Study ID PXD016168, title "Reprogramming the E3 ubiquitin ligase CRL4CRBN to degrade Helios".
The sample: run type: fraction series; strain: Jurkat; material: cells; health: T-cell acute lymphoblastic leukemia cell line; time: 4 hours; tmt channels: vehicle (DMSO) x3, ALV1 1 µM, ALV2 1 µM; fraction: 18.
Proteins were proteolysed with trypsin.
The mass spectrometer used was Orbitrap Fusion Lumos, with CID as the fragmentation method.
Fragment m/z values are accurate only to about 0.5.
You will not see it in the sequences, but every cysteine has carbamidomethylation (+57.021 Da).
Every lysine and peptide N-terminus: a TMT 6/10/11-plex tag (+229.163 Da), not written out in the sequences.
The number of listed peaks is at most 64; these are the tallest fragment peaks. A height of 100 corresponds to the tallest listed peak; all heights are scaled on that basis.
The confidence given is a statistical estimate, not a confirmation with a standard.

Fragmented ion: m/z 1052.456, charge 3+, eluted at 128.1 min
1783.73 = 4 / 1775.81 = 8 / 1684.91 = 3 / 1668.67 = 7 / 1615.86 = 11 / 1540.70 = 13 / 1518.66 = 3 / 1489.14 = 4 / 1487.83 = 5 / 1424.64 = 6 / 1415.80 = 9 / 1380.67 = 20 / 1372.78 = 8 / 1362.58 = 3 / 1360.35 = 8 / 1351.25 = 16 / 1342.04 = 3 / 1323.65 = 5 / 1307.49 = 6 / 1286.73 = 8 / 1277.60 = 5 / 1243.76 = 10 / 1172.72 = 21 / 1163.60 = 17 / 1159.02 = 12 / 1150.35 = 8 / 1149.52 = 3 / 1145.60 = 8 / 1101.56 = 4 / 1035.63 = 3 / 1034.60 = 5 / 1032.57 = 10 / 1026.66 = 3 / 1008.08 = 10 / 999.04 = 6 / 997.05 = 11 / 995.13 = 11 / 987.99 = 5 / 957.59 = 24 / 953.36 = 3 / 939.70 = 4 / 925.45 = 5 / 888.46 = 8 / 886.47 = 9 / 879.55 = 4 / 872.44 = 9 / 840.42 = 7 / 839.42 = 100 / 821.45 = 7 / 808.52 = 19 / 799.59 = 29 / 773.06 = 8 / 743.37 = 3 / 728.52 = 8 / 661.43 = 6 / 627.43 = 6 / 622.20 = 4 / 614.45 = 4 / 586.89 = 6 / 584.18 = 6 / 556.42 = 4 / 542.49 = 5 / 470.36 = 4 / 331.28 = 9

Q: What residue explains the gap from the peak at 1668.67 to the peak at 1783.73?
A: Between the peaks lies a gap of 115.06, matching aspartate (D), for which the residue mass is 115.03.

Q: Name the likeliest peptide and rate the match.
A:
1. TPGAATASASGAAEDGACGCLPNPGTFEEC | firm, 99%

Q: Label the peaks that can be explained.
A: 839.42 -> y7, 799.59 -> b7, 957.59 -> b9, 1172.72 -> b12, 1380.67 -> y12, 808.52 -> b17 2+, 1163.60 -> y10, 1351.25 -> b27-H2O 2+, 1540.70 -> y13, 1159.02 -> b23 2+, 997.05 -> b20 2+, 1615.86 -> b17, 1032.57 -> y9-H2O, 1243.76 -> b13, 1415.80 -> b28-H2O 2+, 886.47 -> b8, 331.28 -> b1, 1286.73 -> b26 2+, 1150.35 -> b23-H2O 2+, 1372.78 -> b14, 1145.60 -> y10-H2O, 728.52 -> b6, 1775.81 -> b18, 1360.35 -> b27 2+, 888.46 -> b18 2+, 773.06 -> b16 2+, 1668.67 -> y15, 821.45 -> y7-H2O, 840.42 -> y7 isotope, 1424.64 -> b28 2+, 627.43 -> b5, 584.18 -> y4, 1487.83 -> b15, 1323.65 -> y11, 987.99 -> b20-H2O 2+, 939.70 -> b9-H2O, 1783.73 -> y16, 879.55 -> b18-H2O 2+, 556.42 -> b4, 953.36 -> y8, 1362.58 -> y12-H2O, 1026.66 -> b10-H2O

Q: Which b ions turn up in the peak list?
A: b1, b4, b5, b6, b7, b8, b9, b12, b13, b14, b15, b16, b17, b18, b20, b23, b26, b27 and b28.

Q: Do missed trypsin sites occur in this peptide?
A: No site was missed.